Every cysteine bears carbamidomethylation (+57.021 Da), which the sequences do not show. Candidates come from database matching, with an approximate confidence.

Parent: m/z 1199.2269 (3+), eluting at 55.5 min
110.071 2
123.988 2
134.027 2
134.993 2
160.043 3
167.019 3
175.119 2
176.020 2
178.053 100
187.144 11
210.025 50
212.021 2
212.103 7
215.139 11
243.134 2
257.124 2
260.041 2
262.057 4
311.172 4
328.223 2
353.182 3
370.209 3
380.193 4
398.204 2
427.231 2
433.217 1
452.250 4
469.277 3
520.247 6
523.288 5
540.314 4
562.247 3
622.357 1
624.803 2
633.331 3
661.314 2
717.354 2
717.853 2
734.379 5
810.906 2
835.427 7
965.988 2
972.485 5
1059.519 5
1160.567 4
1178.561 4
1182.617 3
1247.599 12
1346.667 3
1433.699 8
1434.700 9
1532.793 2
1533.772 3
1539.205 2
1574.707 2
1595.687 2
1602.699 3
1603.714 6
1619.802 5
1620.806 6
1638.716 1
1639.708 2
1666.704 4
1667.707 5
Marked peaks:
110.071  H immonium
175.119  y_1+
187.144  a_2+
215.139  b_2+
311.172  internal PNV
328.223  b_3+
398.204  internal PNVS
433.217  y_5+
520.247  y_6+
633.331  y_7+
717.354  y_15++
717.853  y_15++ isotope
734.379  y_8+
835.427  y_9+
972.485  y_10+
1059.519  y_11+
1160.567  y_12+
1247.599  y_13+
1346.667  y_14+
1433.699  y_15+
1434.700  y_15+ isotope
1602.699  b_15-CH4SO+
1619.802  y_17+
1620.806  y_17+ isotope
1638.716  a_15+
1639.708  a_15+ isotope
1666.704  b_15+
1667.707  b_15+ isotope
Ranking:
  TLLEGEESRM[Oxidation]SGECAPNVSVSVSTSHTTISGGGSR	99%
Formula: C143H239N45O59S2
Monoisotopic mass: 3594.6526 Da
Share of listed intensity explained: 35%
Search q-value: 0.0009
Protein's organism: Homo sapiens
Precursor neutral mass: 3594.659 Da

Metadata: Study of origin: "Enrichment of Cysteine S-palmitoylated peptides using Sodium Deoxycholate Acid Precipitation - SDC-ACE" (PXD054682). The study covers Acyrthosiphon pisum and Mus musculus. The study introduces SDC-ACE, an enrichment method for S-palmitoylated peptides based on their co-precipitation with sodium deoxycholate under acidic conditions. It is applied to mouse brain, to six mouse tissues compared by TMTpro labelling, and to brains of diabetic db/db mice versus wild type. Conditions of this sample: material: tissue membrane protein fraction (pooled TMT mix of six tissues); tmt channels: kidney, heart, brain, liver, brown adipose tissue, white adipose tissue (2 replicates each), tissue mixture; extract: SDC-ACE enriched de-palmitoylated peptides; method: TMTpro labelling, high pH RP fractionation, Orbitrap Exploris 480, HCD; fraction: high pH fraction 01. The protease here was trypsin. The experiment used HCD for fragmentation.